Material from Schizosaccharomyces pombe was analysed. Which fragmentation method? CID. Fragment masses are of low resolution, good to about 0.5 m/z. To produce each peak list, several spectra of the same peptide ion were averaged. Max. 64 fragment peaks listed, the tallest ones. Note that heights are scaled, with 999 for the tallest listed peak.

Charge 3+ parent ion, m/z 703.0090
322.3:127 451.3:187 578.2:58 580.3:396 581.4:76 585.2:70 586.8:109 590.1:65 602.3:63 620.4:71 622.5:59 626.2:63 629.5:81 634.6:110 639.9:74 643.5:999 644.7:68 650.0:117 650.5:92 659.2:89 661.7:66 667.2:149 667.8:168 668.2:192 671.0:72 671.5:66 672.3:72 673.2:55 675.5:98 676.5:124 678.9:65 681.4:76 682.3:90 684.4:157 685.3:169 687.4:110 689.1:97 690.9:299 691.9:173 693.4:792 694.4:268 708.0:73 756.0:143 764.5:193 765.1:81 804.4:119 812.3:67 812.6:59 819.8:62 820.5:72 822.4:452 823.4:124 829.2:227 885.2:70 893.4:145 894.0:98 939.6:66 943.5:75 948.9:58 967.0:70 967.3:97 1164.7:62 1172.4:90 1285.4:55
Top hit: LVGM[Oxidation]ANNLNDNLELEEFR
ID confidence: almost certain
PTMs: oxidation on M4
Elemental formula: C89H143N25O32S
Monoisotopic mass: 2106.0052 Da
Protein: Pentafunctional AROM polypeptide (aro1, Q9P7R0)
Protein positions: 1212-1229
Organism: Schizosaccharomyces pombe
Peak labels:
322.3,y2
451.3,y3
580.3,y4
693.4,y5
822.4,y6
1164.7,y9
639.9,y10 2+
602.3,b6
943.5,b9
586.8,b11 2+
643.5,b12 2+
708.0,b13 2+
764.5,b14 2+
829.2,b15 2+
893.4,b16 2+
967.3,b17 2+
804.4,y6-H2O
687.4,y11-H2O 2+
634.6,b12-H2O 2+
581.4,y4 M+1
694.4,y5 M+1
823.4,y6 M+1